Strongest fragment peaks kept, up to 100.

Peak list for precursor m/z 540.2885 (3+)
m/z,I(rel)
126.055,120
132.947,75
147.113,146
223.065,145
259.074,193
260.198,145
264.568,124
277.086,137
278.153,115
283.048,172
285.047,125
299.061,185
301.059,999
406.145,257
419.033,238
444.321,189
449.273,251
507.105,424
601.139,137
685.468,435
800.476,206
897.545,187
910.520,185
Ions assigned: 147.113 = y1; 260.198 = y2; 444.321 = y4; 685.468 = y6; 800.476 = y7; 897.545 = y8; 449.273 = y8++; 277.086 = b2; 259.074 = b2-H2O; 406.145 = b3-H2O
Possible identities:
1) EM[Oxidation]FLANPDQLALLK | confident, 99%
PTMs: oxidation on M2
Elemental formula: C73H119N17O22S
Calculated monoisotopic mass: 1617.8436 Da
Precursor mass error: +0.0 ppm
Explained intensity: 41%
Backbone bonds with an ion: 7 of 13
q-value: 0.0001
Measured neutral mass: 1617.844 Da
Order taken from the database: E1-M2, F3-N6, Q9-L10, A11-L12

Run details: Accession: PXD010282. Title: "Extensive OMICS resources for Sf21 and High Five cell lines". Organisms in this study: Spodoptera frugiperda and Trichoplusia ni. Conditions of this sample: strain: High Five; material: cells; extract: tryptic peptides, high pH reversed-phase prefractionated; method: MaxQuant Andromeda peak list, HCD FTMS. Digested with trypsin. Fragment m/z values are singly charged equivalents where a charge could be assigned, and as recorded otherwise.